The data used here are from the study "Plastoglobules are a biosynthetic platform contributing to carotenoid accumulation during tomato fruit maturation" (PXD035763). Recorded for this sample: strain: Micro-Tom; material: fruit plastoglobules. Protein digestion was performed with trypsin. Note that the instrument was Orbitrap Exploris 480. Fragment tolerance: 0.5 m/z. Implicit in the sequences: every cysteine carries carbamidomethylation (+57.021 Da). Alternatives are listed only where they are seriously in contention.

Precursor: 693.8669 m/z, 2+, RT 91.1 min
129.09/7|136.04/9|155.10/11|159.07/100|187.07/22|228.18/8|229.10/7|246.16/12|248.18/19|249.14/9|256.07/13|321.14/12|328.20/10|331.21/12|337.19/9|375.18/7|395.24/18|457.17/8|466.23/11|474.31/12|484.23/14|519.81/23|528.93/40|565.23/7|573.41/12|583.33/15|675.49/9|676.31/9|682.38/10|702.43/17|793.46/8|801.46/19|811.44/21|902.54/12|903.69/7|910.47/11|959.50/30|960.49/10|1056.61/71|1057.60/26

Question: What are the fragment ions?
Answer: 159.07: immonium W, 1056.61: y10, 528.93: y10++, 959.50: y9, 1057.60: y10 isotope, 519.81: y10-H2O++, 801.46: y7, 702.43: y6, 902.54: y8, 474.31: y4, 246.16: y2, 573.41: y5, 331.21: b3, 960.49: y9 isotope, 228.18: y2-H2O, 129.09: y1-H2O, 375.18: y3, 903.69: y8 isotope

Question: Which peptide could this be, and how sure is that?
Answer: SGWPGTVEVVEVK (prob. 0.99)

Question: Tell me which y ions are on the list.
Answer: y2, y3, y4, y5, y6, y7, y8, y9 and y10.

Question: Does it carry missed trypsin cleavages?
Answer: None.

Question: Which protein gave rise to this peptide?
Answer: Alpha/beta hydrolase fold-3 domain-containing protein (A0A3Q7ESN2), residues 1092 to 1104; the same sequence is also encoded elsewhere (other genes: 1).